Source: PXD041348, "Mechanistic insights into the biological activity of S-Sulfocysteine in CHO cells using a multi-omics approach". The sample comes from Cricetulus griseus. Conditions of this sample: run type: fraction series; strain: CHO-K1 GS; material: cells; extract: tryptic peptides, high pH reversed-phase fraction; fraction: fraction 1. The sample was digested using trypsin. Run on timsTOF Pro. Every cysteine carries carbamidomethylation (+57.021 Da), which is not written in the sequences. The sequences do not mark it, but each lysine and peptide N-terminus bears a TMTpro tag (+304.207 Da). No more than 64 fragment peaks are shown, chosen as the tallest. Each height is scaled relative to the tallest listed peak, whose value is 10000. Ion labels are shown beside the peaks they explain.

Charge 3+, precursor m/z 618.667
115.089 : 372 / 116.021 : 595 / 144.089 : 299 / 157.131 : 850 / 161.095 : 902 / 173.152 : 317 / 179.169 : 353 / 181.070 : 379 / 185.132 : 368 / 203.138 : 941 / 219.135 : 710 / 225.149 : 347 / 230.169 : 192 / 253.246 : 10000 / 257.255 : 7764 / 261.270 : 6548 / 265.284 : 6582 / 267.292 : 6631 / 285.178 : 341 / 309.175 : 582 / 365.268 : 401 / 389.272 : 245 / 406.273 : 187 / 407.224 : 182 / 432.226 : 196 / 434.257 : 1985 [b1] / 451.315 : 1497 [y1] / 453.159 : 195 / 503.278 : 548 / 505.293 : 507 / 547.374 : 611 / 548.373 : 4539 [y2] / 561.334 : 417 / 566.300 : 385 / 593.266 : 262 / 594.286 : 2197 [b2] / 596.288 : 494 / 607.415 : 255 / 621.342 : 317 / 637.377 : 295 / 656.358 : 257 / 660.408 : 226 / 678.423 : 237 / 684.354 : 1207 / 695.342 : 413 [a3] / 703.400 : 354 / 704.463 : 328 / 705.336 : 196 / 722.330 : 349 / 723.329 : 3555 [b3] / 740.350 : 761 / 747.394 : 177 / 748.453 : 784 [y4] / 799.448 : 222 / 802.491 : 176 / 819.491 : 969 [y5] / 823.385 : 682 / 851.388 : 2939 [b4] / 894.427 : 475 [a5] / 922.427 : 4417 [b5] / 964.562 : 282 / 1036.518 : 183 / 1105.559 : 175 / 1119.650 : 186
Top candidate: ECEQALAAEPK - 99%
PTMs: only the fixed ones | Explained intensity: 30% | Backbone bonds with an ion: 9 of 10 | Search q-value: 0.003 | Neutral mass: 1852.979 Da | Order taken from the database: A8-E9